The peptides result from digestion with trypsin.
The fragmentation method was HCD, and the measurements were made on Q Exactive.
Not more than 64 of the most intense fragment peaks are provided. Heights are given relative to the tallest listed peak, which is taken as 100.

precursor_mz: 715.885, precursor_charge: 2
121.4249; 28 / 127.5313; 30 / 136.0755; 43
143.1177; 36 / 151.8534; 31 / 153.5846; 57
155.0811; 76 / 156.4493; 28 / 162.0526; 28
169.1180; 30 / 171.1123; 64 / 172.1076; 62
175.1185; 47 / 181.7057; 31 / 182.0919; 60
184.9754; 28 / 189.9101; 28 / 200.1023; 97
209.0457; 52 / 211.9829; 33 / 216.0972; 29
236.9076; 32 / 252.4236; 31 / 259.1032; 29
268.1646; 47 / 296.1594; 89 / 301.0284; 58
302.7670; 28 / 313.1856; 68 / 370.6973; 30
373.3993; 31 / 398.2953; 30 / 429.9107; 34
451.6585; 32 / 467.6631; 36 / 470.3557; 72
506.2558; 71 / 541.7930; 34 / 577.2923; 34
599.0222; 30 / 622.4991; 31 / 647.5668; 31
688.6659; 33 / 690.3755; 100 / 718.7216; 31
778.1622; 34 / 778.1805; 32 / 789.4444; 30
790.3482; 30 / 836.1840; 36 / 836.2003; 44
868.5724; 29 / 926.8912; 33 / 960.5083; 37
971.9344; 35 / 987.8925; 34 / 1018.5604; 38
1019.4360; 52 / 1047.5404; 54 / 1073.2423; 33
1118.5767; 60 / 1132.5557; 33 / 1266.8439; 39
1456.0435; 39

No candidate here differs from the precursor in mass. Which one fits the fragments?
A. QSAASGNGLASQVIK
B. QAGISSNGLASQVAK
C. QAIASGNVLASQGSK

C fits best. b and y ions that find a matching peak: 1 for A, 1 for B and 9 for C.

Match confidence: 0.99
Peaks accounted for: 506.2558 [y5]; 577.2923 [y6]; 690.3755 [y7]; 789.4444 [y8]; 960.5083 [y10]; 1047.5404 [y11]; 1118.5767 [y12]; 200.1023 [b2]; 313.1856 [b3]; 182.0919 [b2-H2O]; 296.1594 [b3-NH3]; 172.1076 [a2]; 216.0972 [ASG internal]; 259.1032 [SGN internal]